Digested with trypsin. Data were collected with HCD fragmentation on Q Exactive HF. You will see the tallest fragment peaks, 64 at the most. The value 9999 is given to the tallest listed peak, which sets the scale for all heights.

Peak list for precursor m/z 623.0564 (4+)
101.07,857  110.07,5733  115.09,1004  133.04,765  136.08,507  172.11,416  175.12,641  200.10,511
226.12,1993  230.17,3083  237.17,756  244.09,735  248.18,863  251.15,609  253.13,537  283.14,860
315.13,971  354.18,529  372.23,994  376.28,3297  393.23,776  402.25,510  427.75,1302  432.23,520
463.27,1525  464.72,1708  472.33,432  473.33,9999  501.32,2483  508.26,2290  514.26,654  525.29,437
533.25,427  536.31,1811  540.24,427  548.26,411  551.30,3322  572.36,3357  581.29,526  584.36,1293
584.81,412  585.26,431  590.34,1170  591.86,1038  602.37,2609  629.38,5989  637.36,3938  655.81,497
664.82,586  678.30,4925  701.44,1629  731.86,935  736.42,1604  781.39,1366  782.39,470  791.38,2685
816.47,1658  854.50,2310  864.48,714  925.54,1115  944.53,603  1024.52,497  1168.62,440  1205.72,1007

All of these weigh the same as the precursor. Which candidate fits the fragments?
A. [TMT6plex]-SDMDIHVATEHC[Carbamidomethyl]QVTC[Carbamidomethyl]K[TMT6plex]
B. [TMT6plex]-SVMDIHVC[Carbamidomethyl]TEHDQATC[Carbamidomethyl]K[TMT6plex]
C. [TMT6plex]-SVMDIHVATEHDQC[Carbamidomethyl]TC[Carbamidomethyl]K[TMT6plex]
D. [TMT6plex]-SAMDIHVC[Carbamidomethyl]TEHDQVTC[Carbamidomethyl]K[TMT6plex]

A, [TMT6plex]-SDMDIHVATEHC[Carbamidomethyl]QVTC[Carbamidomethyl]K[TMT6plex]. The number of matched b and y ions is 16 for A, 3 for B, 3 for C and 6 for D.

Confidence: 99%
Ions assigned: {"Q immonium": 101.07, "H immonium": 110.07, "C(cam) immonium": 133.04, "cleaved tag": 230.17, "y1": 376.28, "b2": 432.23, "b6²⁺": 464.72, "b7²⁺": 514.26, "y2": 536.31, "y7²⁺": 581.29, "b13³⁺": 585.26, "y3": 637.36, "b10-H2O²⁺": 655.81, "b10²⁺": 664.82, "b4": 678.30, "y10²⁺": 731.86, "y4": 736.42, "y11²⁺": 781.39, "b5": 791.38, "y5": 864.48, "y6": 1024.52}